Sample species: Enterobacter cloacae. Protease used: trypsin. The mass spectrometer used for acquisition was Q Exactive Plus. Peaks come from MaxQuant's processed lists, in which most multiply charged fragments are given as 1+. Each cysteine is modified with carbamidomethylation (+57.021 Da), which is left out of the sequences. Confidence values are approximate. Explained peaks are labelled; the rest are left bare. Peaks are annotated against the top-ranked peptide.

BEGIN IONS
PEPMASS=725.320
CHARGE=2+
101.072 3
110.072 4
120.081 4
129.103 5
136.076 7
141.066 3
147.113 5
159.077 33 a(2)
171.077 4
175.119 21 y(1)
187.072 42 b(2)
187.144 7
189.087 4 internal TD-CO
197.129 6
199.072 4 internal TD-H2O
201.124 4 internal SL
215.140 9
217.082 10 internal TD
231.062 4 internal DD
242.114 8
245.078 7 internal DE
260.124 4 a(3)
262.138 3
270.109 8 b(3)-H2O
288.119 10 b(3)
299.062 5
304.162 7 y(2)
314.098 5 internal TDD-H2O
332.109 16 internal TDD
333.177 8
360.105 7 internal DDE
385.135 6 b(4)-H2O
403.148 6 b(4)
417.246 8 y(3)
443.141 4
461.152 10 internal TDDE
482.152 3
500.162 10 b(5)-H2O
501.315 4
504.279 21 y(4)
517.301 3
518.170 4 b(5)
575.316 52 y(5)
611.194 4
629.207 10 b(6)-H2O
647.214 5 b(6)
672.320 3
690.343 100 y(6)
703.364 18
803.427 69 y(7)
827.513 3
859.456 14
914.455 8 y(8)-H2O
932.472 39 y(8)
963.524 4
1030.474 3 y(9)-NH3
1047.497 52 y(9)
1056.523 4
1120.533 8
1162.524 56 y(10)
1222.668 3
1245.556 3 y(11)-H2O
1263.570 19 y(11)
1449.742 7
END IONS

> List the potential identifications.
DATDDEIDASLER
Assignment confidence: 0.99

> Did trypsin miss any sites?
No.

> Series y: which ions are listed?
y1, y2, y3, y4, y5, y6, y7, y8, y9, y10 and y11.